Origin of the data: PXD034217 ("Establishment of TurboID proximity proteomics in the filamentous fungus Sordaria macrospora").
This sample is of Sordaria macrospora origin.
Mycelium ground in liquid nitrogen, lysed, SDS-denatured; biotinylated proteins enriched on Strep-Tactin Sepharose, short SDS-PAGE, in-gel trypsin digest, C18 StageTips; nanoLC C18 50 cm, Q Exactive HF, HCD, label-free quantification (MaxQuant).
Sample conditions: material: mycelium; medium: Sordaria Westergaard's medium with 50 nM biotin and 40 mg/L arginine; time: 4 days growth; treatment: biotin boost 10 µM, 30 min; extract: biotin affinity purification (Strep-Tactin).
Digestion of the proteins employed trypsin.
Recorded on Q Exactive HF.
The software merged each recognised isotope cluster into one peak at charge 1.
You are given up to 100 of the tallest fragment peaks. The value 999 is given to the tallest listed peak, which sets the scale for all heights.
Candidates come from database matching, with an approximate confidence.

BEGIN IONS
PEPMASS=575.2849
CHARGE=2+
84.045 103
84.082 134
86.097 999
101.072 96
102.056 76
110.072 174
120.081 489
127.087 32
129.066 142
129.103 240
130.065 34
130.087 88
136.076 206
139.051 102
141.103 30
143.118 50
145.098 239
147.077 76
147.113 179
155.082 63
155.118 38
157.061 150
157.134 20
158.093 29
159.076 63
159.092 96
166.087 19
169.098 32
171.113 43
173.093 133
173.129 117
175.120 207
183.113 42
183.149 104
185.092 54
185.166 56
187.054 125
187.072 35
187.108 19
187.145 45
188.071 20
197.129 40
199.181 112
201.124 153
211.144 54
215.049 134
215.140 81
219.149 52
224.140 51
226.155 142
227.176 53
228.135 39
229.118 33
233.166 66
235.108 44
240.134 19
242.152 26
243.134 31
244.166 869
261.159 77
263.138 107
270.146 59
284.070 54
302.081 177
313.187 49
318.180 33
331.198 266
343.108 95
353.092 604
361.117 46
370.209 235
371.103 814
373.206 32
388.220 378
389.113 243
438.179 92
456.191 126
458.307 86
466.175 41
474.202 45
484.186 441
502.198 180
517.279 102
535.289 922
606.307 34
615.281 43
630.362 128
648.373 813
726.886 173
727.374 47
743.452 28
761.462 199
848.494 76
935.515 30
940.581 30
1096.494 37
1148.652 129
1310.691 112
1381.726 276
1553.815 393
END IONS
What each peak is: 86.097 = Imm-L/I; 535.289 = y5; 244.166 = y2; 371.103 = b4-H2O; 648.373 = y6; 120.081 = Imm-F; 484.186 = b5-H2O; 388.220 = y4; 331.198 = y3; 389.113 = b4; 129.103 = y1-H2O; 370.209 = y4-H2O; 761.462 = y7; 502.198 = b5; 147.113 = y1; 302.081 = b3; 201.124 = int(SL); 226.155 = y2-H2O; 215.049 = b2; 84.082 = Imm-K-NH3; 630.362 = y6-H2O; 187.054 = a2; 173.129 = int(SL-CO); 199.181 = int(LL-CO); 517.279 = y5-H2O; 130.087 = y1-NH3; 261.159 = int(LF); 848.494 = y8; 233.166 = int(LF-CO); 159.076 = int(AS); 284.070 = b3-H2O; 185.092 = int(SP); 227.176 = int(LL); 313.187 = y3-H2O; 361.117 = a4; 474.202 = a5; 615.281 = b6; 183.113 = int(SL-H2O); 318.180 = int(LFG); 935.515 = y9; 743.452 = y7-H2O
Best hit: C[+39.9949]ASSLLFGSPK (leaning, 75%); none of these (doubtful, 25%)
Measured neutral mass: 1148.555 Da